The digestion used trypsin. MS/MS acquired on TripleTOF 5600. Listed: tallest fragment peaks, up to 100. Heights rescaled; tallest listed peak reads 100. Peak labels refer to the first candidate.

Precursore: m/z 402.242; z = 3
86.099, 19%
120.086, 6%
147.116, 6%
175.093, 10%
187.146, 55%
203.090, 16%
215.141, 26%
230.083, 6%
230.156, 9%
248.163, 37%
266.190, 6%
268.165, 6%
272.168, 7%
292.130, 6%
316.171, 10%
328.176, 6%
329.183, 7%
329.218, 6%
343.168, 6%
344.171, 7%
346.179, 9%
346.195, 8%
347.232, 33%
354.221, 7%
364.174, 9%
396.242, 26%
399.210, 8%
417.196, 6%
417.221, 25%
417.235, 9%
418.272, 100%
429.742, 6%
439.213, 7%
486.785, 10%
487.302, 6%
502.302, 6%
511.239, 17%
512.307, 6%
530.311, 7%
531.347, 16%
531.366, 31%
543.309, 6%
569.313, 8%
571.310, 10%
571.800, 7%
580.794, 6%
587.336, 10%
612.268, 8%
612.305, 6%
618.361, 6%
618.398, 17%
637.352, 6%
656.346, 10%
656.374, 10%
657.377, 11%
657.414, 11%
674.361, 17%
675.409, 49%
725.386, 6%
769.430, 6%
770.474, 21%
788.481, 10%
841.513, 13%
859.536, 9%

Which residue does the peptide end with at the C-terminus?
K = lysine.

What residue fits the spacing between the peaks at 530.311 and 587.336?
With a residue mass of 57.021, glycine (G) matches the gap of 57.025.

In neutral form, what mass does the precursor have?
1203.704 Da, where the mass equals 3 times (m/z − 1.00728).

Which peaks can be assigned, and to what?
147.116 y1 +K
248.163 y2 +T
347.232 y3 +V
418.272 y4 +A
531.347 y5 +L
618.398 y6 +S
675.409 y7 +G
859.536 y9 +AL
215.141 b2 +TL
346.179 b3 +M
417.221 b4 +A
530.311 b5 +L
587.336 b6 +G
674.361 b7 +S
230.156 y2-H2O
329.218 y3-H2O
770.474 y8-H2O
841.513 y9-H2O
486.785 y10-H2O^2+
328.176 b3-H2O
399.210 b4-H2O
569.313 b6-H2O
656.346 b7-H2O
769.430 b8-H2O
187.146 a2
396.242 p-H2O^3+
316.171 int(LMA)
329.183 int(ALGS)
86.099 imm L/I

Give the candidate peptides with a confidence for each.
TLMALGSLAVTK
Confidence: very high, 99%

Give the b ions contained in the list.
b2, b3, b4, b5, b6 and b7.

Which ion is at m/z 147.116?
Ion: y1. m/z: 147.116. Corresponds to the last residue (K), charge 1+.